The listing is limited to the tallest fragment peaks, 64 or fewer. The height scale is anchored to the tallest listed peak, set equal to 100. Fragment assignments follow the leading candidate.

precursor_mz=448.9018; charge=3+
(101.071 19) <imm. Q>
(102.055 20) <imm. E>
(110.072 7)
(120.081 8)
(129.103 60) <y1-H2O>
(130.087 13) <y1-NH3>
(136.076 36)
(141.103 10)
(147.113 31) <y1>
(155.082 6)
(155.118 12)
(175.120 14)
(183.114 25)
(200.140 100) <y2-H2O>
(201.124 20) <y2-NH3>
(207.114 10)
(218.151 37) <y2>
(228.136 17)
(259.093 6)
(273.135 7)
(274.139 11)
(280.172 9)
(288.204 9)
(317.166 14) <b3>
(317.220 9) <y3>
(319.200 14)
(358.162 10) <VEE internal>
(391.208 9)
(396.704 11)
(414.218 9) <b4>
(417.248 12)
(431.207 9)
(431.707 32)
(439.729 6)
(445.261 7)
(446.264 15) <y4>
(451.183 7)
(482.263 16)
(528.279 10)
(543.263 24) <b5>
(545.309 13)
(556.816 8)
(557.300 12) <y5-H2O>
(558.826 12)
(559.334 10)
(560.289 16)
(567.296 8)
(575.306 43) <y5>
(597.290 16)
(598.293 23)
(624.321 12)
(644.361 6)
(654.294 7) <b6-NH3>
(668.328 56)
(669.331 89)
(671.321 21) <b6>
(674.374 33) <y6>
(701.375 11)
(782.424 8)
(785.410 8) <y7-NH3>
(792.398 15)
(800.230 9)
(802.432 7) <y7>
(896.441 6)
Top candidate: KMGPEQVEEVAK 99%
Mods: none
Explained intensity: 45%
Bonds covered: 9 of 11
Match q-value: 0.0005
Species: Methanococcus maripaludis
Specificity: one end was not made by the enzyme

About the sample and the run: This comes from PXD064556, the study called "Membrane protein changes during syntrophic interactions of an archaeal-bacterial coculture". Organisms in this study: Nitratidesulfovibrio vulgaris str. Hildenborough and Methanococcus maripaludis S2. Recorded for this sample: material: whole cells; medium: CCMA medium, anaerobic, 37 °C; time: stationary phase. For digestion, trypsin was used. Fragmentation: HCD; instrument: Orbitrap Exploris 480.